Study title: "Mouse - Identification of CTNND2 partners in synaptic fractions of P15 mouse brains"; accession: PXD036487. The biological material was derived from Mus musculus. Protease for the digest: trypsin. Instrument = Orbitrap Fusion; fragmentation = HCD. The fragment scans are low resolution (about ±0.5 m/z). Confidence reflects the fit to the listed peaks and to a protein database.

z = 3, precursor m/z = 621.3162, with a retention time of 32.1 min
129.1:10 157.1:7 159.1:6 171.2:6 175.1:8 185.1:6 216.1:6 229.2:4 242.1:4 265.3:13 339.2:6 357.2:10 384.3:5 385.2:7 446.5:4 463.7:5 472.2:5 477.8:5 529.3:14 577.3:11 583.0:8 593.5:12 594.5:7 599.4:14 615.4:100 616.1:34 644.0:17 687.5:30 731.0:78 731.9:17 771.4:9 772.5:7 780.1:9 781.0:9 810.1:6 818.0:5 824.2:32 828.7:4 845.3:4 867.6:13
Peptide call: QSSVSSTASVNLGDPTRR, 99%
Mods: none | Molecular formula: C74H128N26O30 | Monoisotopic mass: 1860.9290 Da | Cleavages seen: 8 of 17 | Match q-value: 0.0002 | Source protein: Erbin (Erbin, Q80TH2) | Organism: Mus musculus | Order not shown by the fragments: S3-V4, A8-D14, P15-R17
Peak identities: y1-H2O (157.1) | y1 (175.1) | b2 (216.1) | y4(2+) (265.3) | b4-H2O (384.3) | b4-NH3 (385.2) | b5-NH3 (472.2) | y4 (529.3) | y11(2+) (593.5) | prec-H2O(3+) (615.4) | y12(2+) (644.0) | y13(2+) (687.5) | y14(2+) (731.0) | y15-H2O(2+) (771.4) | y16(2+) (824.2) | y17(2+) (867.6)